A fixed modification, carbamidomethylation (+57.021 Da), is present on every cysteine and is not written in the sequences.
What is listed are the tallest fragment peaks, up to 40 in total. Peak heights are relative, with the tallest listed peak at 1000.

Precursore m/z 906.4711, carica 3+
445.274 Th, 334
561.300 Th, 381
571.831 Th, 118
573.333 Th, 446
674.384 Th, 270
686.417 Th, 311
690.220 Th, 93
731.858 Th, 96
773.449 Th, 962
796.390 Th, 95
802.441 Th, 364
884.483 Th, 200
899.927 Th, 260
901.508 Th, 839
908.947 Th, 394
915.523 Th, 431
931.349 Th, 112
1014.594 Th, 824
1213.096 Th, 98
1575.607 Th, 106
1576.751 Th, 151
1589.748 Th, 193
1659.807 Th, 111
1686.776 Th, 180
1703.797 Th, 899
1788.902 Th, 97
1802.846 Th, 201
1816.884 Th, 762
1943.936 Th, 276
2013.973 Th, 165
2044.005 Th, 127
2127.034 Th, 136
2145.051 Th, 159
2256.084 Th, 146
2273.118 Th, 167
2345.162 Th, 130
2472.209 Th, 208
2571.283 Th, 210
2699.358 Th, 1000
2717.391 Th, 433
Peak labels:
y4: 445.274
y5: 573.333
y6: 686.417
y7: 773.449
y8: 901.508
y16: 1802.846
y18: 2044.005
b5: 561.300
b6: 674.384
b7: 802.441
b8: 915.523
b9: 1014.594
b10++: 571.831
b14: 1589.748
b15: 1703.797
b16: 1816.884
b16++: 908.947
b19: 2145.051
b20: 2273.118
b22: 2472.209
b23: 2571.283
y8-NH3: 884.483
y22-NH3++: 1213.096
b15-NH3: 1686.776
b18-H2O: 2013.973
b19-H2O: 2127.034
b20-NH3: 2256.084
precursor: 2717.391
Matches: {"KFEGVLQLVQDCGDNLQSLQAQVK": 0.99}
Elemental formula: C117H193N33O39S; Share of listed intensity explained: 80%; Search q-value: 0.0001; Neutral mass: 2716.391 Da; Stretches of unproven order: K1-V5, D11-D14, A21-Q22

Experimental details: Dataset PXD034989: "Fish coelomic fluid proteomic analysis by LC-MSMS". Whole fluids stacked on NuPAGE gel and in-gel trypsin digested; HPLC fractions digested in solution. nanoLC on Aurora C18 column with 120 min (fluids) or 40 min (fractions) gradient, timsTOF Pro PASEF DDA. Protein cleavage by trypsin. MS used: timsTOF Pro.